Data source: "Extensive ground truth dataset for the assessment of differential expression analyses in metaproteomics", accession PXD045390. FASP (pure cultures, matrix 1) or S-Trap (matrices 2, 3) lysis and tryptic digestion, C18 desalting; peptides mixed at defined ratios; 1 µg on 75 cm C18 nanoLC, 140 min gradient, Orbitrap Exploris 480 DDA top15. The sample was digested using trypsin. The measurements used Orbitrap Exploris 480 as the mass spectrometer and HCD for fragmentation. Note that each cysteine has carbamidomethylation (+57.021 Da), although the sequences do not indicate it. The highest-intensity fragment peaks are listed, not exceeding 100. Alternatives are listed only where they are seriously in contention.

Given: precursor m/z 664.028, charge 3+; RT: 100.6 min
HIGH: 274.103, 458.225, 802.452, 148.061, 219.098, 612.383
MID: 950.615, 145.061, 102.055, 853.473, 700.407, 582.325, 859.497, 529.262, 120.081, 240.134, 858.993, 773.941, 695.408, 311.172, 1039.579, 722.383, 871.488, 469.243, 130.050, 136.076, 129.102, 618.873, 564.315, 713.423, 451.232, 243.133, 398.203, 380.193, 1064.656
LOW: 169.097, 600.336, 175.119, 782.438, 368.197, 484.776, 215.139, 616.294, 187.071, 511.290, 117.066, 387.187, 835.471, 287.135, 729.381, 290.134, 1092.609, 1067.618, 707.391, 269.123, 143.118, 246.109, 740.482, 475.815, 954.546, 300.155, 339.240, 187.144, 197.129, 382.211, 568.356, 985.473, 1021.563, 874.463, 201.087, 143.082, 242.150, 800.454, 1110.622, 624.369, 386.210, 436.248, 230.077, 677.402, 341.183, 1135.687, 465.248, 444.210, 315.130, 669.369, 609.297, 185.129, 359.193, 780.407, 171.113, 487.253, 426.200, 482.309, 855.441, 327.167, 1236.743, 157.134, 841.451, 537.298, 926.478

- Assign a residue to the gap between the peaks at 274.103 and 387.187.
  The step is 113.084; leucine or isoleucine (L/I) has residue mass 113.084 and matches it.

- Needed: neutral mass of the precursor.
  Subtract 1.00728 from the m/z and multiply the result by 3: 1989.062 Da.

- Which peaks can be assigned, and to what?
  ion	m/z
imm(E)	102.055
a2	117.066
imm(F)	120.081
imm(Y)	136.076
b2	145.061
y1	175.119
a3	246.109
b3	274.103
internal GEL	300.155
internal PLK	339.240
a4	359.193
b4	387.187
b5-18	426.200
b5	444.210
y9^2	475.815
y11^2	568.356
y6	612.383
y12^2	618.873
y13^2	700.407
b14-18^2	729.381
y7	740.482
y14^2	773.941
y15^2	802.452
y16^2	858.993
y16^2 iso1	859.497
y9	950.615
y10	1064.656
y11	1135.687
y12	1236.743

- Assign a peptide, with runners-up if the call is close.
  SGELGFYTANPLKPLGVAR
Estimated confidence: confident, 99%
Probable second peptide in the scan: AGGTVTLLSAPAAAE/2 at m/z 664.86, with y1 148.061, y2 219.098, b4 287.135, y3 290.134, y5 458.225, b6 487.253, y6 529.262, b7 600.336, y7 616.294, b8 713.423, b9 800.454, b10 871.488, b12 1039.579, b13 1110.622